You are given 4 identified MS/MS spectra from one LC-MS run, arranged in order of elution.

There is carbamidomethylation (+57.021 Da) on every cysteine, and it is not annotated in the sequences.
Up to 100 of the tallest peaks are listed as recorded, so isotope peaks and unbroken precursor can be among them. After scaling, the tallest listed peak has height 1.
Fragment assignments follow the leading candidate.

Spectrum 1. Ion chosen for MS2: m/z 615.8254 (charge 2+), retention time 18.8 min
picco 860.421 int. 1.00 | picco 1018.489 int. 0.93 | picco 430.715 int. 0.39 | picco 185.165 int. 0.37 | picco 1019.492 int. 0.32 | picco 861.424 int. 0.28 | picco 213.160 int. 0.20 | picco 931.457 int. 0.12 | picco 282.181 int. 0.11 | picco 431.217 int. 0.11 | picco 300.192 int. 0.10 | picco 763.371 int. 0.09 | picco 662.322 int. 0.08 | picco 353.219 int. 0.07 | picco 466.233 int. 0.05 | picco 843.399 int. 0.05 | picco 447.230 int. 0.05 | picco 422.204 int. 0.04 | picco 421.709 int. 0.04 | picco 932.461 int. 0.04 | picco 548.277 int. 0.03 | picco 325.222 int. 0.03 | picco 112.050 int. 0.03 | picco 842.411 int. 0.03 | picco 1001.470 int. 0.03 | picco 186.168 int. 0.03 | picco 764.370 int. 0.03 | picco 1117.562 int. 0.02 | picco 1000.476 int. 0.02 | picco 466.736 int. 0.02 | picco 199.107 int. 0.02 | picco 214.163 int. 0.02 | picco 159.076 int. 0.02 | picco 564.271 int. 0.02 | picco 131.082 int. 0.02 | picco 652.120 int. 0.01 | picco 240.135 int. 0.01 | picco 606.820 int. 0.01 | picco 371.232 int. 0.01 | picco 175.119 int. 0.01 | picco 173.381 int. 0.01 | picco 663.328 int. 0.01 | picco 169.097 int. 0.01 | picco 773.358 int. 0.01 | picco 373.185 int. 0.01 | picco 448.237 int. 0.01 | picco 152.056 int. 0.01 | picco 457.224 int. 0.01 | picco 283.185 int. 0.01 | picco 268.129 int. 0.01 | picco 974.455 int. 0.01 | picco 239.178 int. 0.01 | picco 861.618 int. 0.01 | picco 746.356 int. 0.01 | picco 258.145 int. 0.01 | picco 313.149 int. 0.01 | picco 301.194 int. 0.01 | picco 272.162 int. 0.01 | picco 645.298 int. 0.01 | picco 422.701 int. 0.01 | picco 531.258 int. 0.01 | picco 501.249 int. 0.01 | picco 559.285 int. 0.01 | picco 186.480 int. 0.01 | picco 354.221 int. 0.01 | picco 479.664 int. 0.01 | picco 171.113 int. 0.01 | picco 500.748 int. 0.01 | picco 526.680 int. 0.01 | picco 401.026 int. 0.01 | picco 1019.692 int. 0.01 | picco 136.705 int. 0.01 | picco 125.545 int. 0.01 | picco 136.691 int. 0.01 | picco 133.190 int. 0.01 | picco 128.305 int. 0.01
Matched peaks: internal SA-CO at 131.08, internal SA at 159.08, internal AP at 169.10, internal PT-CO at 171.11, y1 at 175.12, a2 at 185.17, a2 iso1 at 186.17, internal PT at 199.11, b2 at 213.16, b2 iso1 at 214.16, internal VSA-H2O at 240.14, internal VSA at 258.15, b3-H2O at 282.18, b3-H2O iso1 at 283.19, b3 at 300.19, b3 iso1 at 301.19, internal PTN at 313.15, b4-H2O at 353.22, b4-H2O iso1 at 354.22, b4 at 371.23, y3-NH3 at 373.19, y8-H2O(2+) at 421.71, y8-NH3(2+) at 422.20, y8-NH3(2+) iso1 at 422.70, y8(2+) at 430.72, y8(2+) iso1 at 431.22, y4 at 447.23, y4 iso1 at 448.24, y9-H2O(2+) at 457.22, y9(2+) at 466.23, y9(2+) iso1 at 466.74, y10-H2O(2+) at 500.75, y10-H2O(2+) iso1 at 501.25, y5 at 548.28, y11(2+) at 559.29, prec-H2O(2+) at 606.82, y6-NH3 at 645.30, y6 at 662.32, y6 iso1 at 663.33, y7 at 763.37, y7 iso1 at 764.37, y8-H2O at 842.41, y8-NH3 at 843.40, y8 at 860.42, y8 iso1 at 861.42, y9 at 931.46, y9 iso1 at 932.46, y10-H2O at 1000.48, y10-NH3 at 1001.47, y10 at 1018.49, y10 iso1 at 1019.49, y11 at 1117.56
Putative peptide: LVSAPTNTGTNR (prob. 0.99)
Precursor error: -0.1 ppm
Matched intensity: 95%
Bonds covered: 9 of 11
Protein: Putative ABC transporter-binding protein (FEAC_27220, A0A0D8FQH5)

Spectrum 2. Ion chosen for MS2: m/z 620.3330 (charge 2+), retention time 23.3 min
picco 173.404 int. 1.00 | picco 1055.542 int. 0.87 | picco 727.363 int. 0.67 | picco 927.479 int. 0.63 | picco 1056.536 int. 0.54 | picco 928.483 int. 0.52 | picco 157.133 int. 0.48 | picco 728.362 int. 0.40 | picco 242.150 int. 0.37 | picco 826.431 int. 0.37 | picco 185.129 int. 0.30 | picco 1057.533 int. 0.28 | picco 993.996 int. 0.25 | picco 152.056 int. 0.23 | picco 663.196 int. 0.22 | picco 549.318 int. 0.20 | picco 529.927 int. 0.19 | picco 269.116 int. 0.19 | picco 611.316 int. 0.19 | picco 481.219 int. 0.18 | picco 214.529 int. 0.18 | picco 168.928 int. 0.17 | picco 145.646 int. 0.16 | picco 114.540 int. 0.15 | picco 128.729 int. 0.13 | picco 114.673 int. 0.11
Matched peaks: a2 at 157.13, b2 at 185.13, b3 at 242.15, y7 at 727.36, y7 iso1 at 728.36, y8 at 826.43, y9 at 927.48, y9 iso1 at 928.48, y11 at 1055.54, y11 iso1 at 1056.54, y11 iso2 at 1057.53
Putative peptide: ALGATVYATGSTK (prob. 0.90)
Precursor error: +0.6 ppm
Matched intensity: 60%
Bonds covered: 5 of 12
Protein: Zinc-type alcohol dehydrogenase-like protein (FEAC_15920, A0A0D8FTQ5)

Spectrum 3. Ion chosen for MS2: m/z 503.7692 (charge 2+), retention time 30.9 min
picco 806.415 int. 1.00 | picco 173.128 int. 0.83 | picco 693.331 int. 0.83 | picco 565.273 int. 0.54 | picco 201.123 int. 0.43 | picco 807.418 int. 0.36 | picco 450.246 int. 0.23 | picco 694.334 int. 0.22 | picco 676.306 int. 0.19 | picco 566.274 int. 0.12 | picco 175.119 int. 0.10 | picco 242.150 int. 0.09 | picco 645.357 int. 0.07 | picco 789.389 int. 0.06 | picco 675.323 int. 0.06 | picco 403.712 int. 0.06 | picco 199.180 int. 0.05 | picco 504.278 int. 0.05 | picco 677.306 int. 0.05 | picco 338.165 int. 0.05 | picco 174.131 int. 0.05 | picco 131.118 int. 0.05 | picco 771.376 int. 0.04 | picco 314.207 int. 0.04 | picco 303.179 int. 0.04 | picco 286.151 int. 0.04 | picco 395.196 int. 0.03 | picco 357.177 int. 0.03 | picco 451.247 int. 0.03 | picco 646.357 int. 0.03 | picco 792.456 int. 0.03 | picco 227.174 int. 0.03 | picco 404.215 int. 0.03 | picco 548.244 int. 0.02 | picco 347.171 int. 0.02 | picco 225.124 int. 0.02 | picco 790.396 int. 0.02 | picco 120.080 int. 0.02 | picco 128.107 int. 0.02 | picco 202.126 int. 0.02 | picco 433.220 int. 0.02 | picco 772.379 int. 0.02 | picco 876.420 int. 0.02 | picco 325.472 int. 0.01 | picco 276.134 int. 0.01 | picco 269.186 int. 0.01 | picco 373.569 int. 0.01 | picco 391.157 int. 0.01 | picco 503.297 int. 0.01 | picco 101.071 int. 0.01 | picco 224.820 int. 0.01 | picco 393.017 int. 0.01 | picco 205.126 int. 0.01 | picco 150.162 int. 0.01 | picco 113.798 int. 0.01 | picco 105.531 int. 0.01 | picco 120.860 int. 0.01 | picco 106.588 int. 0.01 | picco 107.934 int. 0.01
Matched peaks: imm(Q) at 101.07, imm(F) at 120.08, a2 at 173.13, a2 iso1 at 174.13, y1 at 175.12, internal LL-CO at 199.18, b2 at 201.12, b2 iso1 at 202.13, internal LL at 227.17, internal LQ at 242.15, internal FQ at 276.13, y2-NH3 at 286.15, y2 at 303.18, b3 at 314.21, y5-H2O(2+) at 338.17, y5(2+) at 347.17, internal LQD at 357.18, y6-NH3(2+) at 395.20, y6(2+) at 403.71, y6(2+) iso1 at 404.22, y3-NH3 at 433.22, y3 at 450.25, y3 iso1 at 451.25, y4-NH3 at 548.24, y4 at 565.27, y4 iso1 at 566.27, y5-H2O at 675.32, y5-NH3 at 676.31, y5-NH3 iso1 at 677.31, y5 at 693.33, y5 iso1 at 694.33, y6-NH3 at 789.39, y6-NH3 iso1 at 790.40, y6 at 806.42, y6 iso1 at 807.42
Putative peptide: SLLQDFQR (prob. 0.99)
Precursor error: -0.5 ppm
Matched intensity: 92%
Bonds covered: 6 of 7
Protein: RNA polymerase sigma factor SigB (sigB, A0A0D8FSN5)

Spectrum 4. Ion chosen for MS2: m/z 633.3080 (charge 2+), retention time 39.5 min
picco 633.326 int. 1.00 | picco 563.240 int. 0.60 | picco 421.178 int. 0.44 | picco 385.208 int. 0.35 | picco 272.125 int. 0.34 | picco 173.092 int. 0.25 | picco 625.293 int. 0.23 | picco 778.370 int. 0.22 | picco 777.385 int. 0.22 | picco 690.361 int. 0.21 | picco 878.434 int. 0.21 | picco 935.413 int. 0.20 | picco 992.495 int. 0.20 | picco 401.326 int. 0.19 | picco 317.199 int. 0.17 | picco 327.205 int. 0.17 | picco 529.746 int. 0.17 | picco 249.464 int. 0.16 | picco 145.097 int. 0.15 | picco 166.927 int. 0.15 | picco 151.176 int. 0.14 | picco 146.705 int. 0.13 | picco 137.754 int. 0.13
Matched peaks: a2 at 145.10, b2 at 173.09, y3 at 317.20, y7 at 690.36, y8 at 777.39, y9 at 878.43, y10 at 992.50
Putative peptide: TATNTSSQTGAAR (prob. 0.99)
Precursor error: +0.5 ppm
Matched intensity: 23%
Bonds covered: 6 of 12
Protein: Lipoprotein (FEAC_17750, A0A0D8FT10)

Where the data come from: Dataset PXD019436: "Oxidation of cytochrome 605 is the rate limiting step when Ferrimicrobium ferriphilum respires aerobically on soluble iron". Origin (species): Ferrimicrobium acidiphilum DSM 19497. Recorded for this sample: strain: DSM 19497; material: cells. Cleavage enzyme: trypsin. Peptides were fragmented with HCD and the spectra were recorded on Orbitrap Fusion.